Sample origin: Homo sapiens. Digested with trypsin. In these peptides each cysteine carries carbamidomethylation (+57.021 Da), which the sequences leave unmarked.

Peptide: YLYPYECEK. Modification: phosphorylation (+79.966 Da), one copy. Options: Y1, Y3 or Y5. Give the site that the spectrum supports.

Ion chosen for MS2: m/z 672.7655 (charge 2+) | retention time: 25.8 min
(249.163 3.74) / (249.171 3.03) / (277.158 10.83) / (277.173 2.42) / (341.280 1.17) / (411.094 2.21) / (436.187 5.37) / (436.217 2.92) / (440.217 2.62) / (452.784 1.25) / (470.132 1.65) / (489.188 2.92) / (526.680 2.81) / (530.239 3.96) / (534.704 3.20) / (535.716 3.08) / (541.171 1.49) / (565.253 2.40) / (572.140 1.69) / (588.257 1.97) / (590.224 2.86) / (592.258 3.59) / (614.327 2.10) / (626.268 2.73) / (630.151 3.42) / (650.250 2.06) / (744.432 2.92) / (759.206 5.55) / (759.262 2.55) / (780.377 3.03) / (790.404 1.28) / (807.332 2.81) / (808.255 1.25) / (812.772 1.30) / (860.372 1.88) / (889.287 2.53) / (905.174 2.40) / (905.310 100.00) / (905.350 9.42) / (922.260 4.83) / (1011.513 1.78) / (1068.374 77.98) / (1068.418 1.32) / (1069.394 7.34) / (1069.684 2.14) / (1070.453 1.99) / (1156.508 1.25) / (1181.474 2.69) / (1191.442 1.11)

b(3) at 440.217, y(5) at 808.255 and y(6) at 905.310 can be matched with the modification on Y5, but not with it on Y3. Looking at b(2) at 277.158, y(6) at 905.310 and y(7) at 1068.374, the match is with Y5, not with Y1. The modification lies on Y5, hence YLYPY[+79.9663]ECEK.

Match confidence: 99%
Identified fragments: 436.187: y(3) | 808.255: y(5) | 905.310: y(6) | 1068.374: y(7) | 1181.474: y(8) | 277.158: b(2) | 440.217: b(3) | 1069.394: b(7) | 249.163: a(2) | 470.132: PY[+79.9663]E internal | 759.206: PY[+79.9663]ECE internal